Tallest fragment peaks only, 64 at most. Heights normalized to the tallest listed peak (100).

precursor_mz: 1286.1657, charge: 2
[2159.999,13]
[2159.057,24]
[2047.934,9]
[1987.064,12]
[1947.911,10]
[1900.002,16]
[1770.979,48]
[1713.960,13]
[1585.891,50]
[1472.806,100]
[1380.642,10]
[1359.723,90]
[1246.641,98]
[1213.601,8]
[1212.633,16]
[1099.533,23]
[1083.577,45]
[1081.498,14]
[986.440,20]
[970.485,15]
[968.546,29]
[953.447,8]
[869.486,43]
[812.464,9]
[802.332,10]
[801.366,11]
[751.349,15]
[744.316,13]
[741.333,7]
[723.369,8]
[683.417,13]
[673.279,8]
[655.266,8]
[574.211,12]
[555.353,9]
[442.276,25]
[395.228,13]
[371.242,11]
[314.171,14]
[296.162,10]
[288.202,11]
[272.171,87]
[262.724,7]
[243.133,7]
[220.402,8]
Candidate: EIAVGDSEGQIIIYDVGEQIAVPR
Match probability: 99%
Modifications: none | Elemental formula: C113H183N29O39 | Calculated mass: 2570.3228 Da | Precursor error: -2.3 ppm | Matched intensity: 83% | Cleavages seen: 20 of 23 | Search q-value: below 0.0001 | From protein: Cytoplasmic dynein 1 intermediate chain 2 (Dync1i2, A0A8C2LAW3) | Organism: Cricetulus griseus | Stretches of unproven order: E1-I2, G5-D6, P23-R24
Fragment matches:
[2159.999,13] "?"
[2159.057,24] "y20"
[2047.934,9] "?"
[1987.064,12] "y18"
[1947.911,10] "?"
[1900.002,16] "y17"
[1770.979,48] "y16"
[1713.960,13] "y15"
[1585.891,50] "y14"
[1472.806,100] "y13"
[1380.642,10] "?"
[1359.723,90] "y12"
[1246.641,98] "y11"
[1213.601,8] "?"
[1212.633,16] "b12"
[1099.533,23] "b11"
[1083.577,45] "y10"
[1081.498,14] "b11-H2O"
[986.440,20] "b10"
[970.485,15] "?"
[968.546,29] "y9"
[953.447,8] "?"
[869.486,43] "y8"
[812.464,9] "y7"
[802.332,10] "?"
[801.366,11] "b8"
[751.349,15] "?"
[744.316,13] "?"
[741.333,7] "?"
[723.369,8] "?"
[683.417,13] "y6"
[673.279,8] "?"
[655.266,8] "?"
[574.211,12] "?"
[555.353,9] "y5"
[442.276,25] "y4"
[395.228,13] "b4-H2O"
[371.242,11] "y3"
[314.171,14] "b3"
[296.162,10] "b3-H2O"
[288.202,11] "?"
[272.171,87] "y2"
[262.724,7] "?"
[243.133,7] "b2"
[220.402,8] "?"

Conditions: Sample from Cricetulus griseus. Recorded for this sample: strain: CHO-K1 (monoclonal antibody producing); material: cells; medium: SFM-II; treatment: 37 °C (no shift). Enzyme: trypsin. Instrument and fragmentation method: Orbitrap Eclipse, HCD.